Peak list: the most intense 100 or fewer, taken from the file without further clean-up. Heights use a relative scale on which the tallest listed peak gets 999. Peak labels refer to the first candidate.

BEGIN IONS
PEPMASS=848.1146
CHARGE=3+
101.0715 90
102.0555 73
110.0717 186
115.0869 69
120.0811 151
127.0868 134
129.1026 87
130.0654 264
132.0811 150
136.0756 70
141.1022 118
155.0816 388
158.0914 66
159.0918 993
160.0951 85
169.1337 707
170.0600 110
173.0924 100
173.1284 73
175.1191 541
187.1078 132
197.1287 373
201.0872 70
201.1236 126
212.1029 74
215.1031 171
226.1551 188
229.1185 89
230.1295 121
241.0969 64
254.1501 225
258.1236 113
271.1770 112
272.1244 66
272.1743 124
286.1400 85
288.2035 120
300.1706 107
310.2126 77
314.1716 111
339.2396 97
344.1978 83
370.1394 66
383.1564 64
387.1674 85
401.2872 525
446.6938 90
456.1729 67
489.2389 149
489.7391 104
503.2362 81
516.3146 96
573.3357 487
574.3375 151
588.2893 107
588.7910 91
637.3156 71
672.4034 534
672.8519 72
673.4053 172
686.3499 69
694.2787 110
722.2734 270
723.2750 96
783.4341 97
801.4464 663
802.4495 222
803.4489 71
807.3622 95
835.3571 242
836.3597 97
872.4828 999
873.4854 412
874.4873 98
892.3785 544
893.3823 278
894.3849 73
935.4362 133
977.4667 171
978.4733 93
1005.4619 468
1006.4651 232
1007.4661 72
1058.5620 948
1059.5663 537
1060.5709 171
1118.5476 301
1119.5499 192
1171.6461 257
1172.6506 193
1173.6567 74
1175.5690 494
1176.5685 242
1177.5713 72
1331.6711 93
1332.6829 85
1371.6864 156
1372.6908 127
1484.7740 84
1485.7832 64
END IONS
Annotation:
ion	m/z
y1 +R	175.1191
y2 +I	288.2035
y3 +I	401.2872
y4 +D	516.3146
y5 +G	573.3357
y6 +V	672.4034
y7 +E	801.4464
y8 +A	872.4828
y9 +W	1058.5620
y10 +I	1171.6461
b2 +[Carbamidomethyl]-GP	212.1029
b4 +DE	456.1729
b6 +EH	722.2734
b7 +L	835.3571
b8 +G	892.3785
b8 2+	446.6938
b9 +I	1005.4619
b9 2+	503.2362
b10 +L	1118.5476
b11 +G	1175.5690
b11 2+	588.2893
b13 +PV	1371.6864
b13 2+	686.3499
b14 +I	1484.7740
y1-NH3	158.0914
y2-NH3	271.1770
y7-H2O	783.4341
a6	694.2787
a7	807.3622
a9	977.4667
GP-CO internal	127.0868
GP internal	155.0816
PV-CO internal	169.1337
AE-CO internal	173.0924
PV internal	197.1287
AE internal	201.0872
EV-CO internal	201.1236
EV internal	229.1185
WA-CO internal	230.1295
GPV internal	254.1501
WA internal	258.1236
VGD internal	272.1244
IW-CO internal	272.1743
EVG internal	286.1400
IW internal	300.1706
PVI internal	310.2126
WAE internal	387.1674
imm E	102.0555
imm H	110.0717
imm W	159.0918
imm W 13C	160.0951
y5 13C	574.3375
b11 2+ 13C	588.7910
y6 13C	673.4053
b6 13C	723.2750
y7 13C	802.4495
y7 13C2	803.4489
b7 13C	836.3597
y8 13C	873.4854
y8 13C2	874.4873
b8 13C	893.3823
b8 13C2	894.3849
a9 13C	978.4733
b9 13C	1006.4651
b9 13C2	1007.4661
y9 13C	1059.5663
y9 13C2	1060.5709
b10 13C	1119.5499
y10 13C	1172.6506
y10 13C2	1173.6567
b11 13C	1176.5685
b11 13C2	1177.5713
b13 13C	1372.6908
b14 13C	1485.7832
Top candidate: [Carbamidomethyl]-GPDEEHLGILGPVIWAEVGDIIR (0.30) / GPDE[Carbamidomethyl]EHLGILGPVIWAEVGDIIR (0.15) / GPD[Carbamidomethyl]EEHLGILGPVIWAEVGDIIR (0.15)
The peaks do not settle the modification site.

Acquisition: The sample was obtained from Rattus norvegicus. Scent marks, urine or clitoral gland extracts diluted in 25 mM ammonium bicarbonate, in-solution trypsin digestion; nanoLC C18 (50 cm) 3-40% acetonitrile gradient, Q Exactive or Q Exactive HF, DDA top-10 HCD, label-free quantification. Digestion was done with trypsin.